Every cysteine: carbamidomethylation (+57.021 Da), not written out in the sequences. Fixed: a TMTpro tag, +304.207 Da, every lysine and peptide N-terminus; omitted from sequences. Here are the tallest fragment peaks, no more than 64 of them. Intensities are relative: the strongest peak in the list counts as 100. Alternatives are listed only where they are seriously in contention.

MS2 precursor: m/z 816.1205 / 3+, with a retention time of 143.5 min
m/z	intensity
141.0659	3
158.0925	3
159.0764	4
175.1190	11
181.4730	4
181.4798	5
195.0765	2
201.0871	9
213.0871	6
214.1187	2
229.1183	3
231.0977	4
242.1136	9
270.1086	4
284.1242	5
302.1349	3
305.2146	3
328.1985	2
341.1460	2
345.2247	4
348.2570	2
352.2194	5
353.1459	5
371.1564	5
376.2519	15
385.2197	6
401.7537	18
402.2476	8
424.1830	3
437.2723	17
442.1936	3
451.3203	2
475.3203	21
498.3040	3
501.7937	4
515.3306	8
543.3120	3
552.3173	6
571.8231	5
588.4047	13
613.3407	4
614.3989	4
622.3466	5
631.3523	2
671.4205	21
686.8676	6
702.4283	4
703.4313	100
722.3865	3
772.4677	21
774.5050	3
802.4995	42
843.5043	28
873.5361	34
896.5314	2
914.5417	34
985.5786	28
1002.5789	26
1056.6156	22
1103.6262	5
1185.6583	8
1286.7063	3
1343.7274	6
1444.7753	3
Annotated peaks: 175.1190 y1, 345.2247 y3, 402.2476 y4, 515.3306 y5, 614.3989 y6, 671.4205 y7, 772.4677 y8, 843.5043 y9, 914.5417 y10, 985.5786 y11, 1056.6156 y12, 1185.6583 y13, 1286.7063 y14, 1343.7274 y15, 1444.7753 y16, 376.2519 b1, 475.3203 b2, 588.4047 b3, 703.4313 b4, 802.4995 b5, 873.5361 b6, 1002.5789 b7, 1103.6262 b8, 158.0925 y1-NH3, 328.1985 y3-NH3, 385.2197 y4-NH3, 498.3040 y5-NH3, 896.5314 y10-H2O, 348.2570 a1, 774.5050 a5, 141.0659 internal TG-H2O, 159.0764 internal TG, 201.0871 internal AE, 213.0871 internal ET-H2O, 214.1187 internal AAA, 229.1183 internal LD, 231.0977 internal ET, 284.1242 internal AET-H2O, 302.1349 internal AET, 305.2146 whole tag
Possible sequences:
  AVLDVAETGTEAAAATGVIGGIR: 0.99
PTMs: only the fixed ones
Monoisotopic mass: 2445.3400 Da
Error: -0.1 ppm
Bond coverage: 21 of 22
Protein match: Serine protease inhibitor A3K (Serpina3k, P07759)
Residues: 361-383
Organism: Mus musculus
Neutral mass: 2445.340 Da

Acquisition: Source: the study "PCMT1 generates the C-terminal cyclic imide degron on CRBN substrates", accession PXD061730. The study covers Homo sapiens and Mus musculus. Experimental condition: run type: fraction series; material: hippocampus; tmt channels: wild type and Crbn knockout mice (4 each); fraction: 7. The peptides come from proteins digested with trypsin. Fragmentation: HCD; instrument: Orbitrap Eclipse.